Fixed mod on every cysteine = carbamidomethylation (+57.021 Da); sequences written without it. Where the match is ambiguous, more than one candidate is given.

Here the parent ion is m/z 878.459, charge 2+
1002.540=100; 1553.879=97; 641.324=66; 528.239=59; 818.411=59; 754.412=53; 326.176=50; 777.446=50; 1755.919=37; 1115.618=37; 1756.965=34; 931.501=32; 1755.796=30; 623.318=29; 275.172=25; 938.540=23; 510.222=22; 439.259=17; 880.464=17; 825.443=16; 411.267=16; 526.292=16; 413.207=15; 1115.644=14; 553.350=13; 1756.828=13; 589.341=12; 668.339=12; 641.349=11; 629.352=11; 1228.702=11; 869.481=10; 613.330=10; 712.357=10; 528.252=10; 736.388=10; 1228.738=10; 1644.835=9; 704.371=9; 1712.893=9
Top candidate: DSPLDIIAINDTGGVKQ
Match confidence: very high, 99%
Modified residues: none
Specificity: one end was not made by the enzyme
Marked peaks: 275.172 is y2 | 326.176 is internal PLD | 413.207 is b4 | 439.259 is internal PLDI | 510.222 is b5-H2O | 528.239 is b5 | 589.341 is y6 | 613.330 is a6 | 623.318 is b6-H2O | 641.324 is b6 | 704.371 is y7 | 736.388 is b7-H2O | 754.412 is b7 | 777.446 is y15++ | 818.411 is y8 | 825.443 is b8 | 869.481 is parent-H2O++ | 931.501 is y9 | 938.540 is b9 | 1002.540 is y10 | 1115.618 is y11 | 1228.702 is y12 | 1553.879 is y15

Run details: The specimen is from Arabidopsis thaliana. Sample conditions: material: seedlings; time: 10 days; extract: anti-GFP immunoprecipitation. The digesting enzyme was trypsin. The peptide ions were fragmented by CID; the mass spectrometer was timsTOF Pro.